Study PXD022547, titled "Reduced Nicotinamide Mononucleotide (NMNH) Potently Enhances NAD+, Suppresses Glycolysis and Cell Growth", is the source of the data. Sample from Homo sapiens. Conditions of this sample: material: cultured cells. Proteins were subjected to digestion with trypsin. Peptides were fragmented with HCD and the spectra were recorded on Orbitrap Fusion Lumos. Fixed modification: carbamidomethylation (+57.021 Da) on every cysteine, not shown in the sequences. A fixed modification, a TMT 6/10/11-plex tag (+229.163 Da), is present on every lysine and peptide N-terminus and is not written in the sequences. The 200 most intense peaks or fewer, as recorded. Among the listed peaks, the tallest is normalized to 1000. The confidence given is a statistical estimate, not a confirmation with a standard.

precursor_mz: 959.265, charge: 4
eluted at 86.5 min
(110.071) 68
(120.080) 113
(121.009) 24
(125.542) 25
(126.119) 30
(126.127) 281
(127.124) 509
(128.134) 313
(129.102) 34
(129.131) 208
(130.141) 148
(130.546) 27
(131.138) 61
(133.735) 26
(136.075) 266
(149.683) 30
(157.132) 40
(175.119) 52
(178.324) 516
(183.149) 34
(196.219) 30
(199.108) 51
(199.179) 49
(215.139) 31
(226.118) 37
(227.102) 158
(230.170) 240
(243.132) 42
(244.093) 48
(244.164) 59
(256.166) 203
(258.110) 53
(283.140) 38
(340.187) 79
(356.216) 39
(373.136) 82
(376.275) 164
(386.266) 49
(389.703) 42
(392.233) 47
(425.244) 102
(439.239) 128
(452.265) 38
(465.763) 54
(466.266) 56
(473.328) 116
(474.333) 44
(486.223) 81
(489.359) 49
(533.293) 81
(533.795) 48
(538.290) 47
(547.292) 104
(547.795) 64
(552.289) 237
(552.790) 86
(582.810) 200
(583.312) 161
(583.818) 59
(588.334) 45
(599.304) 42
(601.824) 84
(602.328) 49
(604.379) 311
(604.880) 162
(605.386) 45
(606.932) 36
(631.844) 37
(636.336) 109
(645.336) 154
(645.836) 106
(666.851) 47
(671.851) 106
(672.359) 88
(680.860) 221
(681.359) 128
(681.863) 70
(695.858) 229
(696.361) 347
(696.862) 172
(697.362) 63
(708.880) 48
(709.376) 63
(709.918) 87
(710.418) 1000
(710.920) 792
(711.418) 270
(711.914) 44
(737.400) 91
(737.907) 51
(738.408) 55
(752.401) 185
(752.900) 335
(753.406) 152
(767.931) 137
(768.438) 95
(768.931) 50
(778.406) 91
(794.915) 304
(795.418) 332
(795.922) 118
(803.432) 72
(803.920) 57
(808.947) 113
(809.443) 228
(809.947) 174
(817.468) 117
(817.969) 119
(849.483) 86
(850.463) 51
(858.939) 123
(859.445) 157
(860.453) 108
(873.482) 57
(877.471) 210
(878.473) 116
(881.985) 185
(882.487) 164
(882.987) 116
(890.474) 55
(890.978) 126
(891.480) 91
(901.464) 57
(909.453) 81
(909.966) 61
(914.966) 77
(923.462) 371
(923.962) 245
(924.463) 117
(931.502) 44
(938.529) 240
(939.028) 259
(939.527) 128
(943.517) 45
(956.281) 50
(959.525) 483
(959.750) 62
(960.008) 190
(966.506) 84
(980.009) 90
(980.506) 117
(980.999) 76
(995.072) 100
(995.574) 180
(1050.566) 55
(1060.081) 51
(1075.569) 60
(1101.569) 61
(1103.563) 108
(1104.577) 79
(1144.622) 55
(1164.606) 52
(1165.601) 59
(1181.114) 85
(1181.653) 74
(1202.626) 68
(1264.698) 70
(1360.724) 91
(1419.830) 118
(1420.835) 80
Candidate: RDNYVPEVSALDQEIIEVDPDTKEMLK
Match probability: 0.99
PTMs: only the fixed ones | Molecular formula: C160[13C]12H280N37[15N]3O55S | Calculated monoisotopic mass: 3833.0377 Da | Share of listed intensity explained: 63% | Bond coverage: 19 of 26 | Source protein: Small ribosomal subunit protein eS17 (RPS17, P08708) | Taxon: Homo sapiens | Neutral mass: 3833.031 Da | Residues the ladder does not order: D2-Y4, P6-E7, P20-D21, T22-M25
Fragment annotation: tag reporter (126.119), tag reporter (126.127), tag reporter (127.124), tag reporter (128.134), tag reporter (129.131), tag reporter (130.141), tag reporter (131.138), imm(Y) (136.075), internal PE-CO (199.108), internal EI-CO (215.139), internal PE (227.102), tag ion (230.170), internal EI (243.132), internal DQ (244.093), internal QE (258.110), internal EII (356.216), internal DQE (373.136), y1+ (376.275), b1+ (386.266), b4++ (389.703), b5++ (439.239), internal LDQE (486.223), y2+ (489.359), b7++ (552.289), b7++ 13C (552.790), y11+++ (588.334), b8++ (601.824), b8++ 13C (602.328), y6++ (604.379), y6++ 13C (604.880), y6++ 13C2 (605.386), b9-H2O++ (636.336), b9++ (645.336), b9++ 13C (645.836), b10-H2O++ (671.851), b10++ (680.860), b10++ 13C (681.359), b10++ 13C2 (681.863), y8++ (710.418), y8++ 13C (710.920), y8++ 13C2 (711.418), y8++ 13C3 (711.914), b11++ (737.400), b11++ 13C (737.907), b11++ 13C2 (738.408), y9++ (767.931), y9++ 13C (768.438), b4+ (778.406), b12++ (794.915), b12++ 13C (795.418), b12++ 13C2 (795.922), y10-NH3++ (808.947), y10++ (817.468), y10++ 13C (817.969), a5+ (849.483), b13++ (858.939), b13++ 13C (859.445), y11-NH3++ (873.482), b5+ (877.471), b5+ 13C (878.473), y11++ (881.985), y11++ 13C (882.487), y11++ 13C2 (882.987), b14++ (923.462), b14++ 13C (923.962), b14++ 13C2 (924.463), y12++ (938.529), y12++ 13C (939.028), y12++ 13C2 (939.527), b15++ (980.009), b15++ 13C (980.506), b15++ 13C2 (980.999), y13++ (995.072), y13++ 13C (995.574), a7+ (1075.569), b7+ (1103.563), b8+ (1202.626), y18-NH3++ (1264.698), b10+ (1360.724), y8+ (1419.830), y8+ 13C (1420.835)